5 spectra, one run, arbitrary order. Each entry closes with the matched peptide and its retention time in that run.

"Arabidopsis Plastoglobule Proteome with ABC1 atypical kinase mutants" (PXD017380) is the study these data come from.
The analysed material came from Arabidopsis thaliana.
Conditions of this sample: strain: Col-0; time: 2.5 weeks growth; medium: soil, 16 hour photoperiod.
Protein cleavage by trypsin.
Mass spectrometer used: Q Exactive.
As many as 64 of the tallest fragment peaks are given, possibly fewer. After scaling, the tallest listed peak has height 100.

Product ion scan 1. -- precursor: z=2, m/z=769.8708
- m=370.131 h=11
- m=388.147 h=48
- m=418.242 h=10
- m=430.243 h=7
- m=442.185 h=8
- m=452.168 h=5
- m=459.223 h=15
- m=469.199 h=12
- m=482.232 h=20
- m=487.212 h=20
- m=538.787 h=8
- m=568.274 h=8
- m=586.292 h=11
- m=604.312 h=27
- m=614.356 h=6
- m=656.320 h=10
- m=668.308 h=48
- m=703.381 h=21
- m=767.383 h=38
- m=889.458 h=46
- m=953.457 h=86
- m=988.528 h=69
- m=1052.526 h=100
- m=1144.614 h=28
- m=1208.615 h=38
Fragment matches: b4 = 388.15 | a5 = 459.22 | y4 = 482.23 | b5 = 487.21 | b6-H2O = 568.27 | y5-CH4SO = 604.31 | y5 = 668.31 | y6-CH4SO = 703.38 | y6 = 767.38 | y7-CH4SO = 889.46 | y7 = 953.46 | y8-CH4SO = 988.53 | y8 = 1052.53 | y10-CH4SO = 1144.61 | y10 = 1208.62
Interpretation: DSQGVVWVWM(+15.99)STK
Posterior probability: 99%
Recorded at 40.2 min

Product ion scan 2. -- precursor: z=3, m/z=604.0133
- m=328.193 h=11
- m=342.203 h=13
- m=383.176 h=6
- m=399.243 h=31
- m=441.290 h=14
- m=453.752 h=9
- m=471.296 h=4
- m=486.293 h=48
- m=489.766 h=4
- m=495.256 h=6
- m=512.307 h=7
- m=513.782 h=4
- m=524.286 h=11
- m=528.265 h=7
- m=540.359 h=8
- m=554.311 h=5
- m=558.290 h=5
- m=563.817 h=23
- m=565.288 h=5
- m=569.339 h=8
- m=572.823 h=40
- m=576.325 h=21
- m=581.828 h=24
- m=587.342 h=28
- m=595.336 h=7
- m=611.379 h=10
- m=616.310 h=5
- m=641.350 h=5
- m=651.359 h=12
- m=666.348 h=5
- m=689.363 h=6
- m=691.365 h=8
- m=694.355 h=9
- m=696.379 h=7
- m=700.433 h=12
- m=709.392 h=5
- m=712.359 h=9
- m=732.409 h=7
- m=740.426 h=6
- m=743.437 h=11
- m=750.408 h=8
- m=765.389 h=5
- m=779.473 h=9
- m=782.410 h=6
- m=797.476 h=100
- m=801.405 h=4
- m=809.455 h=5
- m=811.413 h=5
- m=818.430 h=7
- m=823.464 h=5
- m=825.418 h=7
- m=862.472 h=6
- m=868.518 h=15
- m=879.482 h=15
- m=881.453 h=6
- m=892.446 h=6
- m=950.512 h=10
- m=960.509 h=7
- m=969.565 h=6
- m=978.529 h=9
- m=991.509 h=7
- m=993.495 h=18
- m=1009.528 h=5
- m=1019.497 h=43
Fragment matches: b3 = 342.20 | y7²⁺ = 399.24 | y4 = 486.29 | y5-H2O = 569.34 | y5 = 587.34 | b6 = 611.38 | y6 = 700.43 | b7 = 740.43 | y7-H2O = 779.47 | y7 = 797.48 | b8-H2O = 823.46 | y8 = 868.52 | y9 = 969.57
Interpretation: IVEVVAETTAPLTPIEK
Posterior probability: 99%
Recorded at 37.1 min

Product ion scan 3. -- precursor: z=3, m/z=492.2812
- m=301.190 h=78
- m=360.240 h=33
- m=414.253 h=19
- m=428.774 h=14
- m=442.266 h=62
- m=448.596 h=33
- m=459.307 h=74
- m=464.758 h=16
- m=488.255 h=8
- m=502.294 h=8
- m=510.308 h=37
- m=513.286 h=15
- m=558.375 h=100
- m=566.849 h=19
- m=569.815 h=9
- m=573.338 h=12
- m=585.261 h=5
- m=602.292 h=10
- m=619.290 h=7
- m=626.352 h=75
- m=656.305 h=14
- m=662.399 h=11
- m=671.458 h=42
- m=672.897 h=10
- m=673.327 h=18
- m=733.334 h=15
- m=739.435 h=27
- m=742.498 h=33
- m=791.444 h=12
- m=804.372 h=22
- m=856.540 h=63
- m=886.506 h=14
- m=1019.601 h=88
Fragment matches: y3 = 360.24 | y8²⁺ = 428.77 | y4 = 459.31 | internal PNIY = 488.26 | y9²⁺ = 510.31 | y5 = 558.38 | y10²⁺ = 566.85 | internal PNIYN = 602.29 | b5 = 619.29 | y6 = 671.46 | b6 = 733.33 | y7 = 742.50 | b7 = 804.37 | y8 = 856.54 | y9 = 1019.60
Interpretation: MPNIYNALVVKGR
Posterior probability: 99%
Recorded at 35.1 min

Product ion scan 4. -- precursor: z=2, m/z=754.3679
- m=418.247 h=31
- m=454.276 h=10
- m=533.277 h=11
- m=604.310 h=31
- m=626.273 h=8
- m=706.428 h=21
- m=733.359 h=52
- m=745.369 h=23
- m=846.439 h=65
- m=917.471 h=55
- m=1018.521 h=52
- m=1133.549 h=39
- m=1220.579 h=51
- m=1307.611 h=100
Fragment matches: y4 = 418.25 | y5 = 533.28 | y6 = 604.31 | y7 = 733.36 | precursor-H2O²⁺ = 745.37 | y8 = 846.44 | y9 = 917.47 | y10 = 1018.52 | y11 = 1133.55 | y12 = 1220.58 | y13 = 1307.61
Interpretation: SLSSDTALEADGVSR
Posterior probability: 99%
Recorded at 30.6 min

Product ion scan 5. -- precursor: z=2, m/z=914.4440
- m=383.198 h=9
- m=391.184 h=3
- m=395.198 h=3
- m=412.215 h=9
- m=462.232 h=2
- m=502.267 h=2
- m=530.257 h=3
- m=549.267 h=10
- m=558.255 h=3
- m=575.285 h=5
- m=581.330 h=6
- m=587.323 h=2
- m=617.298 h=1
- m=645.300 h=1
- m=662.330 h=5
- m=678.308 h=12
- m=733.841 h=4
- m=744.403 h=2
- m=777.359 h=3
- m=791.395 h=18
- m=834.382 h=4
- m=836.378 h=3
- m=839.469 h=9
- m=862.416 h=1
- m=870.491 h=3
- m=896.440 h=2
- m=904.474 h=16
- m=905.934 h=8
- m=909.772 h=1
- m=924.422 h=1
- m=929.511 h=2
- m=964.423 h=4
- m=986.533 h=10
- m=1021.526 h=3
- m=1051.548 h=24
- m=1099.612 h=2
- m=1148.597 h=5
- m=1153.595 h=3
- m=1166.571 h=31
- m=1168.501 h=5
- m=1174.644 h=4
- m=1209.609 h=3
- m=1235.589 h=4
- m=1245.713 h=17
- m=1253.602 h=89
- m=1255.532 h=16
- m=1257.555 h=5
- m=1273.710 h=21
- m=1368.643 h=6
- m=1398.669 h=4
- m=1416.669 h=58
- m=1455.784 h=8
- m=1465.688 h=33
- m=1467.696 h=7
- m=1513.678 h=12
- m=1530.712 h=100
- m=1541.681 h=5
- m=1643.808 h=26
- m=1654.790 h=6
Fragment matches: b4-NH3 = 395.20 | b4 = 412.22 | y4 = 462.23 | y5 = 549.27 | b5-NH3 = 558.26 | b5 = 575.29 | b6-NH3 = 645.30 | y6 = 678.31 | y7 = 791.40 | y15-NH3²⁺ = 862.42 | y8 = 904.47 | precursor-NH3²⁺ = 905.93 | b8 = 924.42 | y9 = 1051.55 | y10 = 1166.57 | y11-H2O = 1235.59 | y11 = 1253.60 | y12-H2O = 1398.67 | y12 = 1416.67 | y13-NH3 = 1513.68 | y13 = 1530.71 | y14 = 1643.81
Interpretation: SPINYSDFLLESASER
Posterior probability: 99%
Recorded at 41.6 min